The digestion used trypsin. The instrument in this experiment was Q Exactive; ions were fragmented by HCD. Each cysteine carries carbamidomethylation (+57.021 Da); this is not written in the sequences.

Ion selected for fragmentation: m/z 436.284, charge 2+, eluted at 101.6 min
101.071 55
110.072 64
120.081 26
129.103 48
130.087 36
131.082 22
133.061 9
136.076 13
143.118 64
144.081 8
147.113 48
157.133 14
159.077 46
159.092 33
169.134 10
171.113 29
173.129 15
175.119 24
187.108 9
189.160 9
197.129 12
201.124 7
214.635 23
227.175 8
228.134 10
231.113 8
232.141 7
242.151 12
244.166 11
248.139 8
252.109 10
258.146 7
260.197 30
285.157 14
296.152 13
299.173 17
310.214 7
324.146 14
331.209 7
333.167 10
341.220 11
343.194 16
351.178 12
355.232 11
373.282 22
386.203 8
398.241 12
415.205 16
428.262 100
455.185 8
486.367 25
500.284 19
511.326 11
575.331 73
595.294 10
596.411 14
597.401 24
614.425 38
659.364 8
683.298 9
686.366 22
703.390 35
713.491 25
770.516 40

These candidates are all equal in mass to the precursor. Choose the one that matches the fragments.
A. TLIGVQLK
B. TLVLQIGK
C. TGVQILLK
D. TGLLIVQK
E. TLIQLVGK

Option C. Matching b and y ions: 4 for A, 2 for B, 10 for C, 6 for D and 2 for E.

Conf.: very strong
Ion assignments: 101.071 immonium Q, 129.103 y1-H2O, 147.113 y1, 159.077 b2, 770.516 y7, 614.425 y5, 130.087 y1-NH3, 260.197 y2, 713.491 y6, 486.367 y4, 597.401 y5-NH3, 373.282 y3, 131.082 a2, 285.157 internal GVQ, 398.241 internal GVQI, 355.232 internal QIL, 341.220 internal VQI, 386.203 b4, 258.146 b3